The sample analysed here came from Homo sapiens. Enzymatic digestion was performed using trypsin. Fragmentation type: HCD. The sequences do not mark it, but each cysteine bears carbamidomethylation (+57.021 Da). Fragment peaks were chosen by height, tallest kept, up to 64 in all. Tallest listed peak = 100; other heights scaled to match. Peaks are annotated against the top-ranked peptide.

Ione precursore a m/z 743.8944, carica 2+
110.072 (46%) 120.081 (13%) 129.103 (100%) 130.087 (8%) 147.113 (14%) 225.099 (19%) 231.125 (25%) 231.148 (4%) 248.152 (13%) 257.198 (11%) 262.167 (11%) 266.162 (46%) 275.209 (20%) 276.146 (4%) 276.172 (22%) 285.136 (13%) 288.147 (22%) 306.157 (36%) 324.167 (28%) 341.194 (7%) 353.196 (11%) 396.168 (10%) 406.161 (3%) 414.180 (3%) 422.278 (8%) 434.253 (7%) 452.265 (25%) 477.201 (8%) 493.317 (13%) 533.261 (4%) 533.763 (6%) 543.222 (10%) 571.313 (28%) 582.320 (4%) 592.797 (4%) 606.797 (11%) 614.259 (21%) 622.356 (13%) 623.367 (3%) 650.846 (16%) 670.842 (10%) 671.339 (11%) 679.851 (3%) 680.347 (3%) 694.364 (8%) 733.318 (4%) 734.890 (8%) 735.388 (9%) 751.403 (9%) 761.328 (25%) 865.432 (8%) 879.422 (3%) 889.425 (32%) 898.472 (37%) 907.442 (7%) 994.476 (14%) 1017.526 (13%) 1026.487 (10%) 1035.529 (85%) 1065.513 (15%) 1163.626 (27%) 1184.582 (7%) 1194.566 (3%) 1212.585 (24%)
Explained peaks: 129.103 [y1-H2O]; 1035.529 [y8]; 110.072 [immonium H]; 266.162 [internal HK]; 898.472 [y7]; 306.157 [b3-H2O]; 571.313 [b5-H2O]; 324.167 [b3]; 1163.626 [y9]; 452.265 [b4]; 1212.585 [b10]; 276.172 [internal FK]; 275.209 [y2]; 225.099 [internal SH]; 650.846 [y10^2+]; 1065.513 [b9]; 994.476 [b8]; 147.113 [y1]; 493.317 [y4]; 120.081 [immonium F]; 1017.526 [y8-H2O]; 285.136 [internal HF]; 622.356 [y5]; 606.797 [b10^2+]; 257.198 [y2-H2O]; 353.196 [internal SHK]; 671.339 [b11^2+ M+1]; 543.222 [internal HFEE]; 670.842 [b11^2+]; 396.168 [internal HFE-H2O]; 735.388 [parent-NH3^2+]; 751.403 [y6]; 865.432 [b7]; 734.890 [parent-H2O^2+]; 694.364 [y11^2+]; 477.201 [internal FEEA]; 130.087 [y1-NH3]; 422.278 [y3]; 1184.582 [a10]; 434.253 [b4-H2O]; 533.261 [b9^2+]; 582.320 [y9^2+]; 406.161 [internal FEE]; 1194.566 [b10-H2O]; 414.180 [internal HFE]
Candidate sequences: {"VSHKHFEEAFKK": 0.99}
Molecular formula: C69H103N19O18; Calculated monoisotopic mass: 1485.7728 Da; Cleavages seen: 11 of 11; Order not fixed by the main ion series: none